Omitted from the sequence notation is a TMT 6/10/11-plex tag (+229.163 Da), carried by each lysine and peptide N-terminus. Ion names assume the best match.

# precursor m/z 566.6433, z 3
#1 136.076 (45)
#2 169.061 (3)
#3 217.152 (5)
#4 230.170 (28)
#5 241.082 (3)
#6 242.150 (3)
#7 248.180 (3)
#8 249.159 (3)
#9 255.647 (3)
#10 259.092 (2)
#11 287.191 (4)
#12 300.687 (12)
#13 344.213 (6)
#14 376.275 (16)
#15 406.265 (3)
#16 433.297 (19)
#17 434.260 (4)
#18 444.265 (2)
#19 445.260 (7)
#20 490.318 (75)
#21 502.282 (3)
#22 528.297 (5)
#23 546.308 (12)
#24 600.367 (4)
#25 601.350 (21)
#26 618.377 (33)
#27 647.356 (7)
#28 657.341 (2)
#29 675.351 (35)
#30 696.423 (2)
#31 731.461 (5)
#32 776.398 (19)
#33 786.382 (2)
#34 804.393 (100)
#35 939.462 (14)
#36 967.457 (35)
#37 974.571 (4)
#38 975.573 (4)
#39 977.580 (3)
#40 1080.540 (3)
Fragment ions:
376.275  y1 +K
433.297  y2 +G
217.152  y2^2
490.318  y3 +G
618.377  y4 +Q
731.461  y5 +L
344.213  b1 +N
445.260  b2 +T
546.308  b3 +T
675.351  b4 +E
804.393  b5 +E
967.457  b6 +Y
1080.540  b7 +L
600.367  y4-H2O
601.350  y4-NH3
528.297  b3-H2O
657.341  b4-H2O
786.382  b5-H2O
647.356  a4
776.398  a5
939.462  a6
241.082  internal EE-H2O
242.150  internal LQ
259.092  internal EE
136.076  Y immonium
230.170  tag ion
Call: NTTEEYLQGGK [0.99]
Modifications: only the fixed ones | Elemental formula: C68[13C]8H122N16[15N]2O25 | Calculated monoisotopic mass: 1696.9038 Da | Precursor error: +2.5 ppm | Matched intensity: 90% | Protein match: GH19680p (salt, Q95SK1) | Residues: 55-65 | Residues the ladder does not order: none

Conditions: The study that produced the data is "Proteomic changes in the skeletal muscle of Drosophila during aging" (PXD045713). Source species: Drosophila melanogaster. Sample details: run type: fraction series; strain: w1118; material: thorax (skeletal muscle), male; mixed conditions: age 1 week and 8 weeks; fraction: 8. Proteolysis was carried out with trypsin. Run on Orbitrap Fusion, fragmented with HCD.